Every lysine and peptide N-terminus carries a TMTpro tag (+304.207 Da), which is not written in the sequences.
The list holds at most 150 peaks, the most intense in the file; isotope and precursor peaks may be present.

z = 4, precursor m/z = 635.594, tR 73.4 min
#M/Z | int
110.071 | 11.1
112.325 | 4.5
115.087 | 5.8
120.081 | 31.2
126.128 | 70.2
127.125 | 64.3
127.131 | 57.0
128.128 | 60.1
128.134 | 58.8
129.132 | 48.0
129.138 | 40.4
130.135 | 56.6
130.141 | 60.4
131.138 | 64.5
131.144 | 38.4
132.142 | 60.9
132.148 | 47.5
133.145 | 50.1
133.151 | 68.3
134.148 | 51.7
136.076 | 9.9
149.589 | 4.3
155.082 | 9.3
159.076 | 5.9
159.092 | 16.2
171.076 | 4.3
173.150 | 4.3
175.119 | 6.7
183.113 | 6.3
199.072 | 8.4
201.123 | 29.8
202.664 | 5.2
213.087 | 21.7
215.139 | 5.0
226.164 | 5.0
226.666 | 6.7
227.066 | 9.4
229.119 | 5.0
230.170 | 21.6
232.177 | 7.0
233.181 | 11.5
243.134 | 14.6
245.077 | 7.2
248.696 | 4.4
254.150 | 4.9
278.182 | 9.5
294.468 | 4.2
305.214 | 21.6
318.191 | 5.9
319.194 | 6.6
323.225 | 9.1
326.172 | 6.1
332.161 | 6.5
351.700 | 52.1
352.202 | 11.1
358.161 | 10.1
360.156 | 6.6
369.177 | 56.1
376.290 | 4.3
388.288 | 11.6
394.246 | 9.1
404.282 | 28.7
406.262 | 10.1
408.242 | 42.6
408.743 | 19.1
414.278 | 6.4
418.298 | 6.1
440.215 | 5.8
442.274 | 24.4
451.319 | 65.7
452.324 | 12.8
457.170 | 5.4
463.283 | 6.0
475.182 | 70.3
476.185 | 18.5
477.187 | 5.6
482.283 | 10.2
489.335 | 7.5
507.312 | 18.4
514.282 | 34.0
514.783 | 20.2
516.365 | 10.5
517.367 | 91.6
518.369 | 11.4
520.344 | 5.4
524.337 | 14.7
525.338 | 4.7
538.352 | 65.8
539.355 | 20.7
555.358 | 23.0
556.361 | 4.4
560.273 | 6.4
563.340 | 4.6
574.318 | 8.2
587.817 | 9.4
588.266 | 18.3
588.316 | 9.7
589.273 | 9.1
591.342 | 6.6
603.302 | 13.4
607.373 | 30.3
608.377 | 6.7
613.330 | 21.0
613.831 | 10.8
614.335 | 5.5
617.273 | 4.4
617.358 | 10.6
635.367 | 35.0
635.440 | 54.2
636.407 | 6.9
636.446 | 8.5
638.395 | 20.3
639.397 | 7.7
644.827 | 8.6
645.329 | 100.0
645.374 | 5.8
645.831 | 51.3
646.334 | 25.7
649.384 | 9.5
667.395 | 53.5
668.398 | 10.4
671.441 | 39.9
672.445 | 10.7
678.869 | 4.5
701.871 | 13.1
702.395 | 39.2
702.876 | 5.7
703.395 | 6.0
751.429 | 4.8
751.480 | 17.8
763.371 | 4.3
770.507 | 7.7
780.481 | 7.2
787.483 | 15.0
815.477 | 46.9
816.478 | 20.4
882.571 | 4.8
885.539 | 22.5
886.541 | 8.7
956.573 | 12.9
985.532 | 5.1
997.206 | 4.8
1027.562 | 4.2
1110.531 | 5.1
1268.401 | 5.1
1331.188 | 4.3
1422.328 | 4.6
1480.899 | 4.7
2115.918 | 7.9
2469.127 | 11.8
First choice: HLM(ox)LPDFDLLEDIESK 99%
Elemental formula: C102[13C]14H185N21[15N]4O35S
Calculated mass: 2538.3537 Da
Matched intensity: 66%
Protein match: X-ray repair cross-complementing protein 5 (XRCC5, P13010)
Residues: 82-97
Residues the ladder does not order: P5-D6, L10-D12
Annotated peaks:
110.071	immonium H
120.081	immonium F
126.128	tag reporter
127.125	tag reporter
127.131	tag reporter
128.128	tag reporter
128.134	tag reporter
129.132	tag reporter
129.138	tag reporter
130.135	tag reporter
130.141	tag reporter
131.138	tag reporter
131.144	tag reporter
132.142	tag reporter
132.148	tag reporter
133.145	tag reporter
133.151	tag reporter
134.148	tag reporter
226.164	y(1)(2+)
278.182	b(2)(2+)
305.214	tag ion
326.172	internal-LPD
351.700	b(3)(2+)
352.202	b(3)(2+) iso1
358.161	internal-LED
360.156	internal-PDF
408.242	b(4)(2+)
408.743	b(4)(2+) iso1
414.278	a(1)
442.274	b(1)
451.319	y(1)
452.324	y(1) iso1
475.182	internal-PDFD
476.185	internal-PDFD iso1
477.187	internal-PDFD iso2
514.282	b(6)(2+)
514.783	b(6)(2+) iso1
520.344	y(2)-H2O
538.352	y(2)
539.355	y(2) iso1
555.358	b(2)
556.361	b(2) iso1
587.817	b(7)(2+)
588.266	internal-PDFDL
588.316	b(7)(2+) iso1
589.273	internal-PDFDL iso1
638.395	b(3)-CH4SO
639.397	b(3)-CH4SO iso1
645.329	b(8)(2+)
645.831	b(8)(2+) iso1
646.334	b(8)(2+) iso2
649.384	y(3)-H2O
667.395	y(3)
668.398	y(3) iso1
701.871	b(9)(2+)
702.395	b(3)
703.395	b(3) iso1
751.480	b(4)-CH4SO
780.481	y(4)
787.483	a(4)
815.477	b(4)
816.478	b(4) iso1
1027.562	b(6)

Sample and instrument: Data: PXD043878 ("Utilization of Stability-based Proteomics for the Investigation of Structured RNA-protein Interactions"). The sample under study is from Homo sapiens. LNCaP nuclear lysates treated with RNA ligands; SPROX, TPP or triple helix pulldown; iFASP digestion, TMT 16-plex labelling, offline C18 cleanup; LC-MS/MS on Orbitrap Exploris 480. The sample: strain: LNCaP; material: nuclear lysate. Digestion protease: trypsin. Precursors were fragmented using HCD; instrument: Orbitrap Exploris 480.